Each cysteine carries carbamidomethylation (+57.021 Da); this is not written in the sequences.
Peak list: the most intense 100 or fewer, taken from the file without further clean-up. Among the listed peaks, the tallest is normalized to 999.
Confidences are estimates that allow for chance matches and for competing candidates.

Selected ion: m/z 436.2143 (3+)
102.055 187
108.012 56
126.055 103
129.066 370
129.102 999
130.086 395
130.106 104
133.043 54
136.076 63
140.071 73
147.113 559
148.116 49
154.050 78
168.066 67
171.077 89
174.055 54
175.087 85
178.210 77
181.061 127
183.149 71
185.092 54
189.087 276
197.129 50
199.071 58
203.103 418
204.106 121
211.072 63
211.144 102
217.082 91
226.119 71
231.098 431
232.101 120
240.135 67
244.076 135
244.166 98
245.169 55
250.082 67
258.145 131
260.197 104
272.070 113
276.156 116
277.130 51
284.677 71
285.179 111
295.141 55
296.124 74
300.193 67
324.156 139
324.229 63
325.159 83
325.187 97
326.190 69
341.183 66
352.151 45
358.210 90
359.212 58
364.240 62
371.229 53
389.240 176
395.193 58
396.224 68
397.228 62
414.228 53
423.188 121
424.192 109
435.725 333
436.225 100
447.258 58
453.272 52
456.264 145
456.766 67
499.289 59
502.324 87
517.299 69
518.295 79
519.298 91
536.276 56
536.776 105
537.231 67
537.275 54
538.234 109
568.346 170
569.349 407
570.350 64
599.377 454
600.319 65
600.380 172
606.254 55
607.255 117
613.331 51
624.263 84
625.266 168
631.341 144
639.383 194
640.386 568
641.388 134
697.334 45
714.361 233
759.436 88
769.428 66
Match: SEEW(ox)KNEQIK
Conf.: 99%
Molecular formula: C56H87N15O21 | Error: +0.7 ppm | Matched intensity: 26% | Observed mass: 1305.621 Da | Order not shown by the fragments: S1-E2, E3-W4, E7-Q8
Fragment assignments:
imm E	102.055
y1-H2O	129.102
y1-NH3	130.086
y1-H2O M+1	130.106
y1	147.113
y1 M+1	148.116
a2	189.087
b2-H2O	199.071
b2	217.082
y2	260.197
y3-NH3	371.229
y4-H2O	499.289
y4	517.299
y8-H2O^2	536.776
y8-H2O^2 M+1	537.275
y5-H2O	613.331
y5	631.341
y6	759.436

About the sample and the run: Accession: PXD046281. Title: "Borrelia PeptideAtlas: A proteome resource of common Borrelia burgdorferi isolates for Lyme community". This sample is of Borreliella burgdorferi origin. Recorded for this sample: run type: fraction series; strain: B31-5A4; extract: total proteome, high pH reversed-phase fractionation; fraction: fraction 6.